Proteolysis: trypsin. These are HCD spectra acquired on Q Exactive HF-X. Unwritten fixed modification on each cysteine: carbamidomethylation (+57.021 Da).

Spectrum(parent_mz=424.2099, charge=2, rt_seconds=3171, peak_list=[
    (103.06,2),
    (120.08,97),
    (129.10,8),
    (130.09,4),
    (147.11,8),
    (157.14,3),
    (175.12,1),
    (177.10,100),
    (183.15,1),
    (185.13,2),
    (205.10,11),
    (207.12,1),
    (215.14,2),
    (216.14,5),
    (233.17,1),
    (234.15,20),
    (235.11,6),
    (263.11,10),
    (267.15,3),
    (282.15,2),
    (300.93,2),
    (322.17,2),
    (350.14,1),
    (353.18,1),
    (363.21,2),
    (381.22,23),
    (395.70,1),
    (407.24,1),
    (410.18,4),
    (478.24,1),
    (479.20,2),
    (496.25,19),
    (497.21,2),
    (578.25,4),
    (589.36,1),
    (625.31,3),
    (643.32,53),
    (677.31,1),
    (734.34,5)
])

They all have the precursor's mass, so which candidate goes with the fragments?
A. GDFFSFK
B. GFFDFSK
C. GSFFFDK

B, namely GFFDFSK. Number of matched b and y ions: 3 for A, 7 for B and 2 for C.

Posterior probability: 0.99
Interpreted peaks: 147.11 y1, 234.15 y2, 381.22 y3, 496.25 y4, 643.32 y5, 322.17 y5²⁺, 395.70 y6²⁺, 205.10 b2, 129.10 y1-H2O, 130.09 y1-NH3, 216.14 y2-H2O, 363.21 y3-H2O, 478.24 y4-H2O, 625.31 y5-H2O, 177.10 a2, 207.12 internal-FS-CO, 235.11 internal-FS, 263.11 internal-FD, 350.14 internal-DFS, 410.18 internal-FFD, 497.21 internal-FDFS, 120.08 imm(F)